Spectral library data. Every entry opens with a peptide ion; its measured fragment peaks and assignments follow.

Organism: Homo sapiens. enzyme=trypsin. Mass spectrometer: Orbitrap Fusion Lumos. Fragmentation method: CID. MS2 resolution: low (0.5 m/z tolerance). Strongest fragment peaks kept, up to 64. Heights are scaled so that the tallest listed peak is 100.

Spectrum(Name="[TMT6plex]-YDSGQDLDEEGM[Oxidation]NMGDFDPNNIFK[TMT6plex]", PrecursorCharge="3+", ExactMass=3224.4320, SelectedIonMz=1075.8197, mz=np.array([376.31, 481.50, 523.43, 524.43, 612.53, 636.48, 698.57, 750.58, 751.49, 764.13, 780.46, 821.18, 850.63, 864.58, 884.50, 885.45, 895.42, 907.09, 916.21, 923.23, 944.65, 961.64, 962.63, 963.55, 979.09, 987.81, 1008.60, 1009.59, 1013.39, 1049.02, 1052.30, 1054.85, 1058.35, 1059.66, 1064.50, 1109.89, 1115.85, 1123.58, 1124.65, 1133.28, 1223.74, 1224.70, 1252.62, 1253.63, 1257.51, 1287.63, 1295.93, 1338.75, 1339.78, 1343.80, 1352.49, 1353.26, 1381.68, 1382.63, 1395.75, 1396.77, 1417.39, 1426.11, 1585.73, 1586.72, 1699.72, 1700.69, 1830.80, 1831.81]), abundance=np.array([12, 16, 39, 8, 3, 8, 7, 7, 5, 5, 6, 7, 4, 4, 7, 6, 6, 10, 59, 18, 5, 60, 35, 5, 3, 10, 22, 9, 3, 4, 7, 4, 5, 4, 7, 8, 4, 15, 16, 4, 15, 8, 15, 12, 3, 3, 9, 6, 4, 13, 100, 12, 25, 19, 15, 12, 9, 20, 9, 7, 4, 4, 6, 7]), label=["y1", "y6(2+)", "y2", "y2+i", "y8(2+)", "y3", "y10(2+)", "y4", "y4+i", "y11(2+)", "b5", "y12(2+)", "b13(2+)", "y5", "", "", "b6", "b14-H2O(2+)", "b14(2+)", "y14(2+)", "", "y6", "y6+i", "", "", "y15(2+)", "b7", "b7+i", "", "", "y16(2+)", "", "", "y7-NH3", "", "y17(2+)", "", "b8", "", "b18(2+)", "y8", "y8+i", "b9", "b9+i", "", "y20(2+)", "b21(2+)", "y9", "y9+i", "", "b22(2+)", "", "b10", "b10+i", "y10", "y10+i", "y23(2+)", "", "b12", "b12+i", "b13", "b13+i", "b14", "b14+i"])
Assignment confidence: confident

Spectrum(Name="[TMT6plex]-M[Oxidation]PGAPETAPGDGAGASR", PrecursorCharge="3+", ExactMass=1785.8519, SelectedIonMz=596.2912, mz=np.array([310.17, 328.21, 355.18, 356.08, 357.12, 358.08, 377.31, 385.29, 390.24, 394.28, 429.63, 443.33, 451.31, 456.27, 465.32, 477.75, 480.21, 486.81, 491.11, 491.83, 495.19, 500.80, 518.33, 524.26, 536.20, 538.41, 550.16, 553.29, 560.23, 564.28, 565.96, 567.20, 568.99, 572.12, 574.28, 575.05, 578.27, 579.24, 580.08, 581.06, 584.37, 585.20, 587.43, 590.36, 602.40, 633.49, 663.95, 690.40, 699.36, 727.94, 763.37, 769.41, 787.41, 788.40, 806.90, 828.52, 858.47, 929.55, 959.51, 982.57, 1000.56, 1001.58]), abundance=np.array([2, 1, 2, 2, 3, 3, 2, 1, 2, 37, 2, 1, 1, 17, 11, 1, 2, 1, 2, 100, 1, 22, 3, 10, 2, 2, 1, 2, 1, 3, 2, 2, 3, 1, 2, 4, 6, 1, 2, 1, 10, 1, 4, 2, 11, 2, 1, 3, 2, 1, 1, 3, 79, 9, 1, 2, 2, 2, 1, 1, 15, 2]), label=["", "", "", "", "", "", "b1", "", "y4", "y9(2+)", "", "", "", "b2-H2O", "b7(2+)", "", "", "", "", "b8-H2O(2+)", "", "b8(2+)", "y6", "", "", "", "", "", "", "", "", "", "b10-H2O(2+)", "", "", "", "", "", "", "", "b4-H2O or y13-H2O(2+)", "", "", "", "b4", "y7", "", "y8", "", "", "", "y9-H2O", "y9", "y9+i", "", "b6", "y10", "", "", "", "b8", "b8+i"])
Assignment confidence: confident

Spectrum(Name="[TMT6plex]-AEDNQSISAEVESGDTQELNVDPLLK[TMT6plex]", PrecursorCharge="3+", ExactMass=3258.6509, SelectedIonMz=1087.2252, mz=np.array([376.30, 489.43, 699.57, 700.54, 787.46, 796.63, 813.63, 814.61, 815.62, 874.53, 879.98, 913.68, 914.60, 932.28, 944.40, 959.70, 973.78, 987.55, 988.51, 993.84, 1027.73, 1028.66, 1051.78, 1055.66, 1060.78, 1066.48, 1069.85, 1074.59, 1108.61, 1117.37, 1128.78, 1137.44, 1140.80, 1141.78, 1145.64, 1146.67, 1165.51, 1188.72, 1189.66, 1215.22, 1224.03, 1225.56, 1246.72, 1269.85, 1270.83, 1272.80, 1274.72, 1275.68, 1281.51, 1360.69, 1373.76, 1374.70, 1377.79, 1386.66, 1398.04, 1443.17, 1460.88, 1502.81, 1503.86, 1574.73, 1575.77, 1589.77, 1590.82, 1762.89]), abundance=np.array([4, 2, 19, 6, 2, 1, 1, 38, 13, 1, 1, 5, 2, 2, 1, 1, 1, 14, 6, 1, 9, 5, 2, 1, 6, 1, 1, 2, 2, 3, 1, 3, 5, 2, 4, 2, 1, 1, 1, 6, 100, 1, 2, 2, 2, 2, 5, 4, 4, 1, 6, 5, 1, 4, 1, 9, 1, 6, 5, 2, 1, 1, 2, 1]), label=["y1", "y2", "y4", "y4+i", "b5", "", "", "y5", "y5+i", "b6", "", "y6", "y6+i", "b16(2+)", "", "", "", "b7", "b7+i", "", "y7", "y7+i", "", "", "b18(2+)", "", "", "", "", "b19(2+)", "", "y19(2+)", "y8", "y8+i", "b9", "b9+i", "", "", "", "", "b21(2+)", "", "", "y9", "y9+i", "", "b10", "b10+i", "", "", "b11", "b11+i", "", "", "", "b25(2+)", "", "b12", "b12+i", "", "", "", "", ""])
Assignment confidence: confident

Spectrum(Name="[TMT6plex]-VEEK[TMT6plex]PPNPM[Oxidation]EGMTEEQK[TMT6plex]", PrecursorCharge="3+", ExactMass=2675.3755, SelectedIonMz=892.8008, mz=np.array([458.41, 472.99, 504.46, 587.40, 613.15, 627.19, 633.42, 713.15, 749.24, 762.49, 781.84, 810.35, 813.79, 835.36, 841.71, 842.43, 843.21, 861.21, 863.55, 864.49, 866.00, 866.93, 867.55, 871.90, 873.21, 875.61, 907.90, 944.64, 945.69, 958.46, 990.99, 1013.95, 1023.09, 1046.09, 1051.63, 1052.62, 1055.71, 1087.61, 1110.57, 1143.02, 1151.71, 1175.08, 1180.64, 1192.66, 1224.60, 1228.36, 1229.48, 1230.24, 1251.77, 1252.86, 1253.80, 1260.42, 1261.42, 1262.24, 1360.74, 1361.77, 1424.72, 1425.77, 1733.89]), abundance=np.array([2, 2, 2, 2, 2, 11, 2, 2, 2, 1, 3, 1, 3, 2, 1, 1, 1, 2, 2, 1, 8, 1, 2, 100, 1, 2, 1, 3, 1, 1, 1, 1, 2, 2, 3, 2, 2, 2, 1, 2, 1, 2, 1, 2, 2, 4, 3, 2, 1, 3, 2, 4, 2, 2, 2, 2, 2, 1, 1]), label=["", "b4(2+)", "", "", "", "b7(2+)", "", "y10(2+)", "", "", "", "", "b10(2+)", "", "", "", "", "", "y5", "y5+i", "", "", "", "", "", "", "", "b4", "b4+i", "", "", "", "", "", "y7", "y7+i", "", "", "", "", "", "", "y8", "", "", "", "", "", "", "b7", "b7+i", "", "", "", "", "", "y10", "y10+i", ""])
Assignment confidence: confident

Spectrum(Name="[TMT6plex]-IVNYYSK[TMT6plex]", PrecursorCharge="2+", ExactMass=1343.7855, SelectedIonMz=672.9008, mz=np.array([230.18, 315.24, 343.30, 376.32, 414.46, 442.34, 460.80, 461.78, 463.32, 485.36, 518.40, 519.33, 539.36, 549.87, 556.42, 592.54, 593.25, 594.04, 595.10, 595.97, 603.57, 606.38, 626.41, 636.90, 639.92, 640.90, 641.60, 645.72, 648.77, 650.03, 655.16, 656.33, 658.04, 661.07, 664.21, 667.15, 691.53, 696.40, 719.51, 741.82, 789.50, 806.52, 827.56, 828.57, 832.56, 854.46, 882.57, 886.54, 903.58, 905.01, 919.59, 931.62, 963.61, 969.63, 987.64, 1002.62, 1013.65, 1115.73, 1169.64, 1186.78, 1187.72, 1188.74, 1189.76, 1190.72]), abundance=np.array([35, 19, 44, 13, 6, 32, 5, 4, 23, 3, 6, 12, 6, 3, 27, 5, 3, 5, 8, 4, 5, 3, 37, 15, 24, 100, 4, 5, 4, 4, 11, 3, 6, 5, 55, 3, 11, 3, 23, 3, 24, 7, 5, 4, 7, 4, 18, 6, 62, 3, 4, 3, 6, 11, 8, 92, 5, 22, 5, 43, 40, 18, 24, 31]), label=["", "a1", "b1", "y1", "a2", "b2", "", "", "y2", "", "", "", "b3-NH3", "", "b3", "", "", "", "", "", "", "", "y3", "", "", "", "", "", "", "", "", "", "", "", "precursor-H2O(2+)", "", "a4", "", "b4", "", "y4", "", "", "", "", "", "b5", "y5-NH3", "y5", "", "", "", "", "b6", "", "y6", "", "", "", "", "", "", "", ""])
Assignment confidence: confident